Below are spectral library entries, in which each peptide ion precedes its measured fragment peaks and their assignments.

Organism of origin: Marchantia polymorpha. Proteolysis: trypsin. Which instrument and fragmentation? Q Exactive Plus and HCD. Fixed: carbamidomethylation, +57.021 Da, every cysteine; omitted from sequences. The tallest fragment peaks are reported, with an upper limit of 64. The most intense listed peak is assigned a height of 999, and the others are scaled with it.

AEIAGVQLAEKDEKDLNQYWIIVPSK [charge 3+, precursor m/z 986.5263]
109.651 30
129.102 81 y1-H2O
130.086 31 y1-NH3
147.113 77 y1
159.091 43 immonium W
173.092 103 a2
185.092 26 internal PS
201.087 315 b2
228.134 29 internal VQ
230.113 118
234.144 76 y2
286.177 31 a3
313.186 71 y3-H2O
314.170 217 b3
329.146 37
331.197 999 y3
377.183 29
385.207 62 b4
414.233 28 a5
428.213 64
430.266 218 y4
442.227 88 b5
469.278 33
513.303 59 a6
541.299 96 b6
543.350 66 y5
656.434 56 y6
669.355 57 b7
782.443 48 b8
799.407 48 b15++
842.513 71 y7
855.944 30 b16++
858.456 28 y14-NH3++
866.966 38 y14++
882.137 74 y23+++
919.833 77 y24+++
920.486 36
980.856 47 precursor-NH3+++
1005.577 61 y8
1044.543 34 y17-NH3++
1053.050 26 y17++
1058.529 48 b19++
1088.564 98 y18++
1108.083 31
1133.632 36 y9
1145.106 74 y19++
1151.565 37 b20++
1157.604 26
1200.121 31 y20-H2O++
1200.624 75 y20-NH3++
1208.120 68 b21++
1209.139 105 y20++
1225.638 41 b12
1247.680 52 y10
1258.674 37 y21++
1264.661 71 b22++
1287.190 135 y22++
1314.198 77 b23++
1317.678 33
1322.705 132 y23++
1360.756 28 y11
1379.240 40 y24++
1475.790 26 y12
1742.896 27
Reliability: very strong, 99%